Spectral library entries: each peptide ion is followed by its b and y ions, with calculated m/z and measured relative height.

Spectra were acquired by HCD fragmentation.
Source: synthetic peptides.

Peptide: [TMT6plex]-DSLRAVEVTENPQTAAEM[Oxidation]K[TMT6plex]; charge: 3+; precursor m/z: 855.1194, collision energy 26
x=262.159 y=1.00 y2(2+); x=326.681 y=1.00 y3(2+); x=345.197 y=11.00 b1; x=351.211 y=5.00 b4(2+); x=362.199 y=1.00 y4(2+); x=376.276 y=29.00 y1;
x=386.729 y=2.00 b5(2+); x=432.229 y=3.00 b2; x=436.264 y=3.00 b6(2+); x=448.241 y=1.00 y6(2+); x=500.785 y=26.00 b7(2+); x=512.271 y=1.00 y7(2+);
x=523.311 y=16.00 y2; x=545.313 y=3.00 b3; x=550.319 y=11.00 b8(2+); x=560.797 y=14.00 y8(2+); x=600.843 y=14.00 b9(2+); x=652.354 y=17.00 y3;
x=665.364 y=54.98 b10(2+); x=701.414 y=4.00 b4; x=722.386 y=100.00 b11(2+); x=723.391 y=34.01 y4; x=770.912 y=22.00 b12(2+); x=772.451 y=2.00 b5;
x=794.428 y=20.00 y5; x=834.941 y=37.99 b13(2+); x=885.465 y=17.00 b14(2+); x=895.476 y=25.00 y6; x=920.984 y=11.00 b15(2+); x=956.502 y=10.00 b16(2+);
x=1000.562 y=12.00 b7; x=1021.024 y=6.00 b17(2+); x=1023.534 y=5.00 y7; x=1099.631 y=10.00 b8; x=1120.587 y=11.00 y8; x=1200.679 y=5.00 b9;
x=1234.630 y=2.00 y9; x=1329.721 y=18.99 b10; x=1443.764 y=40.99 b11; x=1668.875 y=2.00 b13

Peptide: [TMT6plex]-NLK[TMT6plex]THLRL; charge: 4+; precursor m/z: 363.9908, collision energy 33
x=132.102 y=1.00 y1; x=269.677 y=15.00 y4(2+); x=288.203 y=31.01 y2; x=320.200 y=4.00 y5(2+); x=332.889 y=1.00 y6(3+); x=344.213 y=100.00 b1;
x=351.559 y=1.00 b5(3+); x=370.583 y=1.00 y7(3+); x=389.253 y=1.00 b6(3+); x=401.287 y=54.00 y3; x=407.781 y=58.01 b3(2+); x=457.297 y=10.00 b2;
x=458.305 y=32.01 b4(2+); x=498.829 y=8.00 y6(2+); x=526.834 y=3.00 b5(2+); x=538.346 y=31.01 y4; x=555.371 y=2.00 y7(2+); x=639.394 y=16.00 y5

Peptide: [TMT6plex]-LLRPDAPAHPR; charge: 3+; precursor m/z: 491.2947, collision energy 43
x=175.119 y=33.01 y1; x=205.119 y=2.00 y3(2+); x=272.172 y=40.99 y2; x=289.164 y=9.00 y5(2+); x=306.723 y=18.01 b3(2+); x=343.254 y=40.99 b1;
x=409.231 y=14.00 y3; x=412.763 y=100.00 b5(2+); x=430.722 y=3.00 y8(2+); x=448.282 y=11.00 b6(2+); x=456.338 y=28.00 b2; x=480.268 y=16.00 y4;
x=496.808 y=15.00 b7(2+); x=532.327 y=17.00 b8(2+); x=565.315 y=2.00 y10(2+); x=577.320 y=42.99 y5; x=600.856 y=6.00 b9(2+); x=612.439 y=2.00 b3;
x=648.358 y=58.98 y6; x=763.385 y=7.00 y7; x=824.519 y=14.00 b5; x=860.437 y=18.01 y8; x=895.556 y=3.00 b6; x=1063.646 y=8.00 b8

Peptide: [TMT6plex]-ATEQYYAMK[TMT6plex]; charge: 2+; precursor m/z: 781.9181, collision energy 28
x=301.207 y=54.98 b1; x=376.276 y=100.00 y1; x=402.255 y=31.01 b2; x=507.316 y=58.98 y2; x=531.298 y=62.01 b3; x=578.353 y=75.98 y3;
x=659.356 y=75.00 b4; x=741.417 y=56.01 y4; x=822.419 y=52.98 b5; x=904.480 y=52.00 y5; x=985.483 y=40.99 b6; x=1032.539 y=54.00 y6;
x=1056.520 y=50.00 b7; x=1187.560 y=35.01 b8; x=1262.629 y=54.98 y8

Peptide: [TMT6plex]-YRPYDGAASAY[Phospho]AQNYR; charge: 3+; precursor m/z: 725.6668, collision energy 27
x=175.119 y=13.00 y1; x=275.171 y=5.00 b2(2+); x=338.182 y=9.00 y2; x=405.229 y=2.00 b4(2+); x=452.225 y=6.00 y3; x=462.742 y=100.00 b5(2+);
x=483.197 y=5.00 y7(2+); x=491.253 y=6.00 b6(2+); x=526.772 y=16.00 b7(2+); x=562.290 y=26.00 b8(2+); x=580.284 y=4.00 y4; x=605.806 y=16.00 b9(2+);
x=641.325 y=15.00 b10(2+); x=651.321 y=8.00 y5; x=762.840 y=10.00 b11(2+); x=798.358 y=4.00 b12(2+); x=862.388 y=6.00 b13(2+); x=894.351 y=8.00 y6;
x=919.409 y=7.00 b14(2+); x=965.388 y=6.00 y7; x=1000.941 y=6.00 b15(2+); x=1052.420 y=11.00 y8; x=1251.515 y=20.00 y11

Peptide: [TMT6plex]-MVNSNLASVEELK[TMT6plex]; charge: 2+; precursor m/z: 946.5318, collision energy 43
x=361.211 y=100.00 b1; x=376.276 y=54.98 y1; x=460.279 y=37.01 b2; x=489.360 y=28.00 y2; x=574.322 y=29.00 b3; x=618.402 y=16.00 y3;
x=661.354 y=15.00 b4; x=775.397 y=39.99 b5; x=846.513 y=6.00 y5; x=888.481 y=17.00 b6; x=933.545 y=9.00 y6; x=959.518 y=13.00 b7;
x=1004.583 y=7.00 y7; x=1046.550 y=9.00 b8; x=1117.667 y=4.00 y8; x=1145.619 y=2.00 b9; x=1231.710 y=1.00 y9; x=1274.661 y=3.00 b10;
x=1318.742 y=1.00 y10; x=1403.704 y=2.00 b11; x=1432.785 y=1.00 y11

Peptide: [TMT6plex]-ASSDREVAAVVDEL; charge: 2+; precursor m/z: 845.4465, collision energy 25
x=261.145 y=2.00 y2; x=301.207 y=4.00 b1; x=376.171 y=2.00 y3; x=388.239 y=2.00 b2; x=475.240 y=3.00 y4; x=487.759 y=3.00 b7(2+);
x=523.277 y=4.00 b8(2+); x=558.796 y=13.00 b9(2+); x=590.298 y=11.00 b4; x=608.330 y=29.00 b10(2+); x=645.345 y=1.00 y6; x=657.864 y=28.00 b11(2+);
x=715.378 y=100.00 b12(2+); x=716.383 y=18.01 y7; x=746.399 y=1.00 b5; x=779.899 y=47.00 b13(2+); x=974.510 y=1.00 b7; x=1045.548 y=2.00 b8;
x=1100.595 y=7.00 y10; x=1116.585 y=4.00 b9; x=1215.653 y=6.00 b10; x=1314.721 y=3.00 b11; x=1389.686 y=2.00 y13; x=1429.748 y=1.00 b12

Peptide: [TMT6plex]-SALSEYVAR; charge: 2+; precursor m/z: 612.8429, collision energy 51
x=175.119 y=100.00 y1; x=246.156 y=14.00 y2; x=317.202 y=54.98 b1; x=345.224 y=6.00 y3; x=388.239 y=83.01 b2; x=501.323 y=71.00 b3;
x=508.288 y=15.00 y4; x=588.355 y=64.99 b4; x=637.330 y=4.00 y5; x=717.398 y=46.00 b5; x=724.362 y=4.00 y6; x=837.446 y=2.00 y7;
x=880.461 y=4.00 b6

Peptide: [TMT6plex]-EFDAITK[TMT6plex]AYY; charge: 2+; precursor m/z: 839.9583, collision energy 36
x=345.145 y=1.00 y2; x=359.213 y=36.01 b1; x=506.281 y=11.00 b2; x=621.308 y=100.00 b3; x=632.371 y=43.99 b7(2+); x=667.890 y=39.99 b8(2+);
x=692.345 y=48.00 b4; x=749.421 y=21.00 b9(2+); x=773.440 y=16.00 y4; x=805.429 y=37.99 b5; x=874.487 y=30.00 y5; x=906.477 y=16.00 b6;
x=987.571 y=10.00 y6; x=1058.608 y=27.00 y7; x=1173.635 y=7.00 y8; x=1320.704 y=11.00 y9